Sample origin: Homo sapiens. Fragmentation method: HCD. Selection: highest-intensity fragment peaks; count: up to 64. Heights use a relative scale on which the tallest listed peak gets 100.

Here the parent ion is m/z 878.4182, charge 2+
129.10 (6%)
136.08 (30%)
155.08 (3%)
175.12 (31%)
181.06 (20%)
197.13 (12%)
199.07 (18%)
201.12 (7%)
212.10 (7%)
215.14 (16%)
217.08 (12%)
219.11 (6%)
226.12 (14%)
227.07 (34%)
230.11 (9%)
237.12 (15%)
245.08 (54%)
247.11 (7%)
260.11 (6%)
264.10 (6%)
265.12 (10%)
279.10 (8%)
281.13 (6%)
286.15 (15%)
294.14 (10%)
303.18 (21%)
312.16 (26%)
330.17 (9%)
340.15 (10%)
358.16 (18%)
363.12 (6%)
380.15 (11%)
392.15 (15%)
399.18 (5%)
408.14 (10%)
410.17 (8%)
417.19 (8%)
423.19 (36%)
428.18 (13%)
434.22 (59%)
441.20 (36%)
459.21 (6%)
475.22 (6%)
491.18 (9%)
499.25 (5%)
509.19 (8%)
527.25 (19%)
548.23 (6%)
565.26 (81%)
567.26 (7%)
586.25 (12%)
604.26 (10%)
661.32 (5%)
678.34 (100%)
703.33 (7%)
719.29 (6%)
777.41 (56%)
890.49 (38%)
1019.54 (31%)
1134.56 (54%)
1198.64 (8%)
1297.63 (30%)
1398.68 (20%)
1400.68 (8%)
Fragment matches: y1 (175.12); y2 (303.18); y3 (434.22); y4 (565.26); y5 (678.34); y6 (777.41); y7 (890.49); y8 (1019.54); y9 (1134.56); y10 (1297.63); y11 (1398.68); b2 (245.08); b3 (358.16); b4 (459.21); y2-NH3 (286.15); y3-NH3 (417.19); y4-NH3 (548.23); y5-NH3 (661.32); b2-H2O (227.07); b3-H2O (340.15); b4-H2O (441.20); b5-H2O (604.26); b6-H2O (719.29); a2 (217.08); a3 (330.17); int IT-H2O (197.13); int IT (215.14); int TY-CO (237.12); int TY-H2O (247.11); int MQ (260.11); int TY (265.12); int YD (279.10); int TYD (380.15); int YDE (408.14); int TYDE (509.19); imm Y (136.08)
First choice: EDITYDELVLMMQR
Match confidence: 99%
Mass error: -0.0 ppm
Intensity explained: 75%
Protein match: Protein TFG (TFG, Q92734)
Measured neutral mass: 1754.822 Da